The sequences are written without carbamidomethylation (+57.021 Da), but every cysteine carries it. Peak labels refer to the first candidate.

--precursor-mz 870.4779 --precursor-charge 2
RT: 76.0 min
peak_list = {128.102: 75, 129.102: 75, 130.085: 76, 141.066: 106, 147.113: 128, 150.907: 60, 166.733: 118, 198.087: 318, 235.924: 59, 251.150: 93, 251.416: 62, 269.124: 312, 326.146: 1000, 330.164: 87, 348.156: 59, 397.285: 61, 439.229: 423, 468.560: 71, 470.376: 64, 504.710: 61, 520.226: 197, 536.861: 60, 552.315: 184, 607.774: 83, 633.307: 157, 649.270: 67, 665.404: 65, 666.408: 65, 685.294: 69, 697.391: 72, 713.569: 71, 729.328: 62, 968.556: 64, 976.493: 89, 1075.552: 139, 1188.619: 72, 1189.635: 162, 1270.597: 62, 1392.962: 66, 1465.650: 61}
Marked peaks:
* 147.113 = y1 +K
* 520.226 = y4 +DEE
* 633.307 = y5 +L
* 976.493 = y8 +ETL
* 1075.552 = y9 +V
* 141.066 = b1 +[Carbamyl]-P
* 198.087 = b2 +G
* 269.124 = b3 +A
* 326.146 = b4 +G
* 439.229 = b5 +L
* 552.315 = b6 +L
* 665.404 = b7 +L
* 129.102 = y1-H2O
* 130.085 = y1-NH3
* 330.164 = int VET
ID: [Carbamyl]-PGAGLLLVETLLDEEK (secure, 99%)
Mods: carbamylation on the N-terminus; Elemental formula: C77H130N18O27; Mass error: +3.4 ppm; Intensity explained: 65%; Backbone bonds with an ion: 11 of 15; Source protein: Probable bifunctional dTTP/UTP pyrophosphatase/methyltransferase protein (ASMTL, O95671); Species: Homo sapiens; Precursor neutral mass: 1738.941 Da; Stretches of unproven order: E9-L11, D13-E15

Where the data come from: The sample was prepared from Homo sapiens. Experimental condition: clinical group: histologically normal; time: adult; material: esophagus; extract: basic reversed-phase peptide fractionation; method: basic reversed-phase fractionation, LTQ Orbitrap Velos; fraction: 14. Protease: trypsin. Fragmentation was carried out by HCD.